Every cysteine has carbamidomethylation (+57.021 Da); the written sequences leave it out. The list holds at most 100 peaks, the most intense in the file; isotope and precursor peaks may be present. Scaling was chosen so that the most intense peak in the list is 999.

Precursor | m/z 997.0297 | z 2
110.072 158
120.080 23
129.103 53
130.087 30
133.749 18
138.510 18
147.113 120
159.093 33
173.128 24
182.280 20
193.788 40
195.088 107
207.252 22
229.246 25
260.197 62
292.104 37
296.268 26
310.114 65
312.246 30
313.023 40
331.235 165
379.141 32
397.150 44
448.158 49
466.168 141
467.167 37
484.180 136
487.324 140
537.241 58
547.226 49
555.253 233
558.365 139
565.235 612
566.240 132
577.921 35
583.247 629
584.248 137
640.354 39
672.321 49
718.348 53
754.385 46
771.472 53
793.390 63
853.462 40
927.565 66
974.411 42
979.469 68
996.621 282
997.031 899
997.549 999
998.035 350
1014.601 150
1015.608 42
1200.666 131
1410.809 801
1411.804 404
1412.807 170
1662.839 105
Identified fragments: 997.031: precursor^2; 1410.809: y14; 583.247: b6; 565.235: b6-H2O; 1411.804: y14 M+1; 555.253: a6; 1412.807: y14 M+2; 331.235: y3; 110.072: Imm-H; 1014.601: y11; 466.168: b5-H2O; 487.324: y5; 558.365: y6; 584.248: b6 M+1; 484.180: b5; 566.240: b6-H2O M+1; 1200.666: y12; 147.113: y1; 195.088: b2; 1662.839: b17; 979.469: b9; 927.565: y10; 310.114: b3; 793.390: b8; 260.197: y2; 129.103: y1-H2O; 771.472: y8; 718.348: b14^2; 397.150: b4; 1015.608: y11 M+1; 467.167: b5-H2O M+1; 292.104: b3-H2O; 159.093: Imm-W; 379.141: b4-H2O; 130.087: y1-NH3
ID: HGDSSVPLWSGVNVAGVALK, probability 99%
Elemental formula: C89H141N25O27; Share of listed intensity explained: 73%; Species: Homo sapiens; Order not shown by the fragments: H1-G2, P7-L8, G11-V12, N13-V14, G16-V17

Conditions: Source organism: Homo sapiens. Dissociation method: HCD.